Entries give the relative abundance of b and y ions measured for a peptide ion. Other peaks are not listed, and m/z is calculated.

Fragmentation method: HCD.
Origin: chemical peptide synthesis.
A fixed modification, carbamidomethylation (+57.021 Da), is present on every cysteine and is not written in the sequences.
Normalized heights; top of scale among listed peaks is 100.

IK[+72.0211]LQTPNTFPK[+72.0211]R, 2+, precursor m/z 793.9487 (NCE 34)
175.119 15 y1
314.207 83 b2
427.292 24 b3
466.253 2 y7 2+
472.288 33 y3
555.350 2 b4
619.356 8 y4
656.398 1 b5
720.404 7 y5
834.447 4 y6
931.500 100 y7
1032.547 43 y8
1160.606 40 y9
1273.690 71 y10
1473.806 1 y11

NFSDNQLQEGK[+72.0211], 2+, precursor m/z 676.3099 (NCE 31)
262.119 58 b2
349.151 11 b3
405.198 47 y3
444.725 1 y7 2+
464.178 5 b4
533.257 33 y4
578.221 3 b5
646.341 40 y5
706.279 2 b6
774.399 7 y6
888.442 25 y7
947.422 1 b8
1003.469 37 y8
1090.501 100 y9
1237.570 1 y10

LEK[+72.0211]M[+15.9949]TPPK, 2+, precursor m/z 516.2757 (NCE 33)
147.113 100 y1
243.134 26 b2
244.166 40 y2
341.218 8 y3
442.266 33 y4
589.301 16 y5
590.285 52 b4
789.417 35 y6
918.460 24 y7